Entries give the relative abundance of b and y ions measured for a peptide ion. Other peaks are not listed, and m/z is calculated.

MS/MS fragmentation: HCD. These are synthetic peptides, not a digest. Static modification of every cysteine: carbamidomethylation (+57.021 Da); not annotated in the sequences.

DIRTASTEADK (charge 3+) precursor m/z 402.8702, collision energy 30
(147.113 77) = y1+|(229.118 7) = b2+|(262.140 56) = y2+|(333.177 100) = y3+|(385.219 34) = b3+|(462.219 80) = y4+|(486.267 50) = b4+|(489.746 62) = y9++|(557.304 80) = b5+|(563.267 55) = y5+|
(644.336 37) = b6+|(650.299 39) = y6+|(745.384 10) = b7+

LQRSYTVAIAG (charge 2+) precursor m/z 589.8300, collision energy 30
(147.076 20) = y2+|(242.150 2) = b2+|(260.160 6) = y3+|(331.198 1) = y4+|(375.201 4) = b6++|(398.251 1) = b3+|(424.735 14) = b7++|(460.253 27) = b8++|(516.795 5) = b9++|(648.346 2) = b5+|
(749.394 8) = b6+|(848.462 18) = b7+|(919.500 100) = b8+|(937.510 1) = y9+|(1032.584 22) = b9+

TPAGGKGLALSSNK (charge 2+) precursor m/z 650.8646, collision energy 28
(147.113 12) = y1+|(199.108 21) = b2+|(261.156 13) = y2+|(270.145 16) = b3+|(327.166 9) = b4+|(348.188 14) = y3+|(384.188 5) = b5+|(435.220 22) = y4+|(487.785 2) = y10++|(512.283 18) = b6+|
(516.296 13) = y11++|(520.790 2) = b12++|(548.304 11) = y5+|(551.814 42) = y12++|(569.304 6) = b7+|(577.812 4) = b13++|(600.341 100) = y13++|(619.341 14) = y6+|(682.388 9) = b8+|(732.425 5) = y7+|
(753.425 9) = b9+|(789.446 33) = y8+|(866.509 16) = b10+|(917.541 7) = y9+|(953.541 8) = b11+|(974.563 10) = y10+|(1031.584 26) = y11+|(1040.573 6) = b12+|(1102.621 27) = y12+|(1154.616 5) = b13+|
(1199.674 1) = y13+

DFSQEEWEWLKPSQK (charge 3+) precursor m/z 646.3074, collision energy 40
(147.113 13) = y1+|(263.103 21) = b2+|(275.171 10) = y2+|(294.179 1) = y5++|(350.135 5) = b3+|(362.203 16) = y3+|(443.761 2) = y7++|(459.256 100) = y4+|(508.282 1) = y8++|(587.351 29) = y5+|
(601.322 2) = y9++|(665.843 1) = y10++|(700.435 13) = y6+|(886.515 15) = y7+|(1015.557 8) = y8+|(1201.636 4) = y9+|(1330.679 1) = y10+

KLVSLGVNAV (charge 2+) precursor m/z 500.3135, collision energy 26
(118.086 37) = y1+|(189.123 35) = y2+|(242.186 6) = b2+|(299.700 1) = b6++|(303.166 17) = y3+|(341.255 37) = b3+|(349.234 7) = b7++|(402.235 1) = y4+|(406.255 24) = b8++|(428.287 9) = b4+|
(441.774 41) = b9++|(459.256 5) = y5+|(541.371 29) = b5+|(572.340 3) = y6+|(598.392 35) = b6+|(659.372 8) = y7+|(697.461 68) = b7+|(758.441 2) = y8+|(811.504 100) = b8+|(882.541 70) = b9+

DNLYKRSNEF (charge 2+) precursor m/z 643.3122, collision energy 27
(166.086 13) = y1+|(230.077 100) = b2+|(295.129 4) = y2+|(343.161 52) = b3+|(390.704 1) = y6++|(409.172 2) = y3+|(439.230 2) = b7++|(472.235 16) = y7++|(496.251 12) = b8++|(506.225 6) = b4+|
(528.777 46) = y8++|(560.773 65) = b9++|(585.799 98) = y9++|(634.320 52) = b5+|(652.305 32) = y5+|(780.400 44) = y6+|(790.421 6) = b6+|(877.453 2) = b7+|(943.463 56) = y7+|(991.496 5) = b8+|
(1056.547 11) = y8+|(1120.538 2) = b9+